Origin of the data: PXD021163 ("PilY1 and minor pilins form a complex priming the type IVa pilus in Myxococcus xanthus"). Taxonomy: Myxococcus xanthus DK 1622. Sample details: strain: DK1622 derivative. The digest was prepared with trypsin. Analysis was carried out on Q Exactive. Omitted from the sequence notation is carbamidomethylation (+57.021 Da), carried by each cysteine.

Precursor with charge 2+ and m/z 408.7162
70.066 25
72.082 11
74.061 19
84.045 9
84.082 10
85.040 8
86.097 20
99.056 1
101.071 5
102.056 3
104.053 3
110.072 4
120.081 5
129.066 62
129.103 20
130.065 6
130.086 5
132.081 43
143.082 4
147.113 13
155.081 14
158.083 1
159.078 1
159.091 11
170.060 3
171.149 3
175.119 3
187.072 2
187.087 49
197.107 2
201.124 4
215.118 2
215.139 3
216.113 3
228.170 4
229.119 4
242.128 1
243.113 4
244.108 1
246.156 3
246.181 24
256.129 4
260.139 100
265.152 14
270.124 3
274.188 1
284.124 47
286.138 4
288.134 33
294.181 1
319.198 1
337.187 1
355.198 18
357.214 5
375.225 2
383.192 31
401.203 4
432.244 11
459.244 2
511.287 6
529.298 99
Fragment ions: y1 147.11 | y2 246.18 | y3 375.23 | y4 432.24 | y5 529.30 | y5 2+ 265.15 | b2 288.13 | y1-H2O 129.10 | y1-NH3 130.09 | y2-H2O 228.17 | y3-H2O 357.21 | y5-H2O 511.29 | b2-H2O 270.12 | a1 74.06 | a2 260.14 | int. PG 155.08 | int. GE-CO 159.08 | int. GE 187.07 | int. EV-CO 201.12 | int. EV 229.12 | int. PGE 284.12 | int. GEV 286.14 | int. PGEV 383.19 | immonium P 70.07 | immonium V 72.08 | immonium E-H2O 84.05 | immonium K-NH3 84.08 | immonium E 102.06 | immonium W 159.09
Sequence: TWPGEVK [very high, 99%]
Modified residues: none; Chemical formula: C38H57N9O11; Intensity explained: 66%; Bond coverage: 5 of 6; Protein match: Glyceraldehyde-3-phosphate dehydrogenase (gapA, Q1D8J1); Location: 54-60